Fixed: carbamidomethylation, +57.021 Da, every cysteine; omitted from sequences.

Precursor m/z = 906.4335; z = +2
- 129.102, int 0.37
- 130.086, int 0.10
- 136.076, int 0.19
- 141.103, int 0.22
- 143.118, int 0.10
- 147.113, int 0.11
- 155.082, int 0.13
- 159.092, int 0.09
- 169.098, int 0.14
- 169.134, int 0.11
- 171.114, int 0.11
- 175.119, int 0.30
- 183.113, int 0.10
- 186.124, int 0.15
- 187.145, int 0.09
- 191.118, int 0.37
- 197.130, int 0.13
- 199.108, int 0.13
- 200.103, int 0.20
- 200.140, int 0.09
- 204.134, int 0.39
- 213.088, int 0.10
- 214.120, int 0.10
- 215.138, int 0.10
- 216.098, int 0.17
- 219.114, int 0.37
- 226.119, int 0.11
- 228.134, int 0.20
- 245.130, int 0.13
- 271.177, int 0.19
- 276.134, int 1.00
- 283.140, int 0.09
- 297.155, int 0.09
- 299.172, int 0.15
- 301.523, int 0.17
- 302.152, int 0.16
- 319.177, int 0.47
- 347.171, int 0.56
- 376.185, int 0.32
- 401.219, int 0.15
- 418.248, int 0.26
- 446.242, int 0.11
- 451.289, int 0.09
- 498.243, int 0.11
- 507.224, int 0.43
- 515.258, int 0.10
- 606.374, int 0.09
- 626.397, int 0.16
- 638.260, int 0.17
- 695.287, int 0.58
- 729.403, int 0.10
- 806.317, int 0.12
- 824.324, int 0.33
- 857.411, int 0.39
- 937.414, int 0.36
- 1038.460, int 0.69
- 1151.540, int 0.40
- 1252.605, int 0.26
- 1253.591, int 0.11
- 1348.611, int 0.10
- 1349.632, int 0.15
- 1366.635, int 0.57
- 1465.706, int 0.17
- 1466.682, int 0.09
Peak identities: 147.113 y1 +K; 204.134 y2 +G; 376.185 y4 +GD; 507.224 y5 +M; 638.260 y6 +M; 695.287 y7 +G; 824.324 y8 +E; 937.414 y9 +L; 1038.460 y10 +T; 1151.540 y11 +L; 1252.605 y12 +T; 1366.635 y13 +N; 1465.706 y14 +V; 219.114 b2 +FA; 276.134 b3 +G; 347.171 b4 +A; 446.242 b5 +V; 129.102 y1-H2O; 130.086 y1-NH3; 186.124 y2-H2O; 806.317 y8-H2O; 1348.611 y13-H2O; 191.118 a2; 319.177 a4; 418.248 a5; 143.118 internal-AV-CO; 171.114 internal-AV; 187.145 internal-TL-CO; 197.130 internal-TL-H2O; 200.103 internal-AGA; 214.120 internal-VN; 215.138 internal-TL; 216.098 internal-NT; 228.134 internal-GAV; 299.172 internal-AGAV
Leading candidate: FAGAVNTLTLEGMMGDGK
Assignment confidence: 90%
Modifications: none
Calculated monoisotopic mass: 1810.8594 Da
Mass error: -3.8 ppm
Intensity explained: 71%
Cleavages seen: 15 of 17
Order not shown by the fragments: F1-A2, G15-D16

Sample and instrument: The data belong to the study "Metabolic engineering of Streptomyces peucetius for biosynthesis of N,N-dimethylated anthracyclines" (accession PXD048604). The sample is from Streptomyces peucetius subsp. caesius. Peptides were generated by digestion with trypsin. For these measurements the instrument was Q Exactive HF and fragmentation was done by HCD.